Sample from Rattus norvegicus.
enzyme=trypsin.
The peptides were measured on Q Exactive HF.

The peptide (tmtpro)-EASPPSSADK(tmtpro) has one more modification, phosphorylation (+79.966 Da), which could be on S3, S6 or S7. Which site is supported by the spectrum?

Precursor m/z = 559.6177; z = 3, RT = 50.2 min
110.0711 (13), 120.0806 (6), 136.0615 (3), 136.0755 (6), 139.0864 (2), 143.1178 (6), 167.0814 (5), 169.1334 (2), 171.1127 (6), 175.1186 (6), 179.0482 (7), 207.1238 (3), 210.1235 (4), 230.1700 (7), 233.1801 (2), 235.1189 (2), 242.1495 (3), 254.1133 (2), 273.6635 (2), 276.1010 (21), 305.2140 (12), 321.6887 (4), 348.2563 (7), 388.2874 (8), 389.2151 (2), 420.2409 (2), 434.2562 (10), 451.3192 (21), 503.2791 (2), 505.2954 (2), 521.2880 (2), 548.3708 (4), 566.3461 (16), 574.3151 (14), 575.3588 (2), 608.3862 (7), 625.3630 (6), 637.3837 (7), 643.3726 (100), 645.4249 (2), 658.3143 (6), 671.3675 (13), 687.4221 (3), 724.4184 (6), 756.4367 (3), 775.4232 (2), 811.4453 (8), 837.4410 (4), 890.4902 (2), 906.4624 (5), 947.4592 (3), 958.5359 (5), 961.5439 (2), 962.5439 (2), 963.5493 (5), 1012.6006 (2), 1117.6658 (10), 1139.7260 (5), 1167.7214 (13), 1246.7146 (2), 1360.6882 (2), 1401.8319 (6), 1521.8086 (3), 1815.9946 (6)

The evidence from y7^2 at 503.2791 and y5 at 811.4453 fits S3 and not S6. Take y7^2 at 503.2791, y4 at 724.4184 and y5 at 811.4453: this evidence fits S3 and not S7. The modification lies on S3, hence (tmtpro)-EAS(ph)PPSSADK(tmtpro).

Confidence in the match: 0.99
Explained peaks:
305.2140 cleaved tag
434.2562 b1
451.3192 y1
503.2791 y7^2
505.2954 b2
566.3461 y2
574.3151 b3-H3PO4
637.3837 y3
671.3675 b4-H3PO4
724.4184 y4
811.4453 y5
890.4902 y6-H2O